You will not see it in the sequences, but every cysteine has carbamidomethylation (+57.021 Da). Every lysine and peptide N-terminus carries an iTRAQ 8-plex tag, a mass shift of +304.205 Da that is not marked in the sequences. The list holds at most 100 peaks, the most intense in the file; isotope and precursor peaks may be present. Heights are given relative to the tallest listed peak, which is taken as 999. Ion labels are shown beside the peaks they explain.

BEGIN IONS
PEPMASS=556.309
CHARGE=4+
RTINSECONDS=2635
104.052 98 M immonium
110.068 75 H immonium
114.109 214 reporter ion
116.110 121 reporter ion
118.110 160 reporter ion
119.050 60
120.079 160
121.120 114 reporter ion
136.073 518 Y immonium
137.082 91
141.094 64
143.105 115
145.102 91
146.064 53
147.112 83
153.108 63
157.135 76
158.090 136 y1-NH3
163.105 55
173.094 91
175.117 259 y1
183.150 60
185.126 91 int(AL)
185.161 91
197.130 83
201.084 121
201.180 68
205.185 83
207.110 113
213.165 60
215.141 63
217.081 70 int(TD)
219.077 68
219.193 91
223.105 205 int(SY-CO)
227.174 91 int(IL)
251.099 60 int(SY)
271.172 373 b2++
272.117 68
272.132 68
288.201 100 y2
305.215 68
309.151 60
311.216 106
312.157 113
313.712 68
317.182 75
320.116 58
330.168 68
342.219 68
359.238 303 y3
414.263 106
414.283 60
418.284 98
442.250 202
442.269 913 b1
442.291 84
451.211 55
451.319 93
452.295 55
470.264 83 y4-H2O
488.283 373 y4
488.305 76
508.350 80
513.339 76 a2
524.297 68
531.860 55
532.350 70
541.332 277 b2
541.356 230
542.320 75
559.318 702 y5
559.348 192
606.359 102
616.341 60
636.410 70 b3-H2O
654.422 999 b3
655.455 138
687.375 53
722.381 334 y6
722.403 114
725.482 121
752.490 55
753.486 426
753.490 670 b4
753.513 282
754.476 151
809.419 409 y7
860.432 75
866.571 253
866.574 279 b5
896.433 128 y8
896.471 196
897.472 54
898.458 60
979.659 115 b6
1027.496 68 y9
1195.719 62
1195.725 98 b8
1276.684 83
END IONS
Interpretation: HVLVILTDMSSYAEALR 99%
PTMs: only the fixed ones
Elemental formula: C92[13C]7H164N25[15N]O29S
Explained intensity: 57%
Cleavages seen: 15 of 16

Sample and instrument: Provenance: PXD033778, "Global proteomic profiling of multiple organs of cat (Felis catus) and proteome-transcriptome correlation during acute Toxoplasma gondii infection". The sample analysed here came from Felis catus. Recorded for this sample: time: 7 days post-infection. Protease for the digest: trypsin. Instrument: TripleTOF 5600.